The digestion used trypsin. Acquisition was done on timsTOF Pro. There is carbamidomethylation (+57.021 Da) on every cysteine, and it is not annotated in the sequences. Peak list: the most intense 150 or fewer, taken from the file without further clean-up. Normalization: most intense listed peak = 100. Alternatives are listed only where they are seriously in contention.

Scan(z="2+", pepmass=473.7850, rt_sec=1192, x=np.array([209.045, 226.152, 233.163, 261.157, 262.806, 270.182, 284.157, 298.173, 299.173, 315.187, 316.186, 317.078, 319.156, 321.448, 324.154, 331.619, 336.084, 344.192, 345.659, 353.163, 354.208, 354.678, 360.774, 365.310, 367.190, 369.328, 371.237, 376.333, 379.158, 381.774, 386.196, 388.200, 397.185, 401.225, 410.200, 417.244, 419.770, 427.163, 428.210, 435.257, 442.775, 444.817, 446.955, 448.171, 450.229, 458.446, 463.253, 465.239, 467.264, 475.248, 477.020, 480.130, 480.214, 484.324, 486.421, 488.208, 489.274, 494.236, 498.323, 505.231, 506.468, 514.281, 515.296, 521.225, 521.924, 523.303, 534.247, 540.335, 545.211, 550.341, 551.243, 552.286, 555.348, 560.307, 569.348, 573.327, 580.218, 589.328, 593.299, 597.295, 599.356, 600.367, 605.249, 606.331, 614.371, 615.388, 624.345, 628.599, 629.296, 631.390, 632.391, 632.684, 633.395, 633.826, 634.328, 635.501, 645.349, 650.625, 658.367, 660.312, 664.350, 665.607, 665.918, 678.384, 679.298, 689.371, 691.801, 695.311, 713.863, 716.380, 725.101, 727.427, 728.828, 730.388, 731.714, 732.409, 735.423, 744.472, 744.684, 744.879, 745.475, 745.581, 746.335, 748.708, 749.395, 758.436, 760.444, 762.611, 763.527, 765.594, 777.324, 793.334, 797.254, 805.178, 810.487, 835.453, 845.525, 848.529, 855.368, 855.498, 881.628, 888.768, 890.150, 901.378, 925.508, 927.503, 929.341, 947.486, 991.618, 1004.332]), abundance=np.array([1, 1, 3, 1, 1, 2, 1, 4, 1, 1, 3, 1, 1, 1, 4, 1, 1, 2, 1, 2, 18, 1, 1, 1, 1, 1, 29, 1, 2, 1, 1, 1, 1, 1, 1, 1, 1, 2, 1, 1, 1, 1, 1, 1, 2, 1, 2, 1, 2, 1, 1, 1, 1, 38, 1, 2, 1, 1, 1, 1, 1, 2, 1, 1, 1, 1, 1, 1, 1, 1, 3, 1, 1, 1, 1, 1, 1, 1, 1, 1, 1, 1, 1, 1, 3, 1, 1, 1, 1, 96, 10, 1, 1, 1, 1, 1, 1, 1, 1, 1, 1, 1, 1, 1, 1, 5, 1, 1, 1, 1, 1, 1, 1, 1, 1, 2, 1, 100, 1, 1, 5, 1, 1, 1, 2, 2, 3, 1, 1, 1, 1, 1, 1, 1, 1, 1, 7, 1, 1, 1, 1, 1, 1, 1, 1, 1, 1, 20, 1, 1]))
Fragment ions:
int. LF-CO: 233.163
int. LF: 261.157
b3-H2O: 298.173
b3-H2O 13C: 299.173
b3: 316.186
y3-NH3: 354.208
y3: 371.237
a4: 435.257
b4: 463.253
y4: 484.324
y5-NH3: 614.371
y5: 631.390
y5 13C: 632.391
y5 13C2: 633.395
y6: 744.472
y6 13C: 745.475
y7: 845.525
Candidate: TTLFIPVR - firm, 99%
Mods: none
Error: -9.8 ppm
Share of listed intensity explained: 72%
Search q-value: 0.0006
Observed mass: 945.555 Da